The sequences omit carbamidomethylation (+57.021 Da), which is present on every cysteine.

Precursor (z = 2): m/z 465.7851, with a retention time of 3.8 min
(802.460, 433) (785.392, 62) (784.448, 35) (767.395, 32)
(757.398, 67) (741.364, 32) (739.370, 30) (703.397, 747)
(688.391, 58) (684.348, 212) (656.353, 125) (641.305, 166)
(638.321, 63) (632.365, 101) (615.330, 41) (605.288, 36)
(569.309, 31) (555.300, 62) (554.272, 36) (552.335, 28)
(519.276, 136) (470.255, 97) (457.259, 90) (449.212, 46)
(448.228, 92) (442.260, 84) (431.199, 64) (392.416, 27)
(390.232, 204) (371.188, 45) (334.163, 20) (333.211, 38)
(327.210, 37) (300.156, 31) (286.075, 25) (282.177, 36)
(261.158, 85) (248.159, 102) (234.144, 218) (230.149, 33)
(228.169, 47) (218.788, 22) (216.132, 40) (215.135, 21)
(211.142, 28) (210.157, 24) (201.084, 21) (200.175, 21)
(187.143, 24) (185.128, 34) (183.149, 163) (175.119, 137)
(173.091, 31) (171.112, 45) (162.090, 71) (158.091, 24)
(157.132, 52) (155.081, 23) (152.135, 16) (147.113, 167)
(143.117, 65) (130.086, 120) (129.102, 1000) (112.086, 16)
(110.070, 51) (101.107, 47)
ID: KVALEGVSK
Match confidence: 0.99
Formula: C41H75N11O13
Calculated monoisotopic mass: 929.5546 Da
Explained intensity: 57%
Stretches of unproven order: none
Peaks accounted for: y1-H2O (129.102) | y7 (703.397) | y8 (802.460) | y2 (234.144) | y4 (390.232) | y1 (147.113) | y5 (519.276) | y1-NH3 (130.086) | y6 (632.365) | a1 (101.107) | b2 (228.169) | y6-NH3 (615.330) | y2-H2O (216.132) | y3 (333.211) | b3-NH3 (282.177) | b8 (784.448) | int(LEG) (300.156) | b2-NH3 (211.142) | b2-H2O (210.157) | a2 (200.175)

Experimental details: The digest was prepared with trypsin. The mass spectrometer was Orbitrap Fusion Lumos.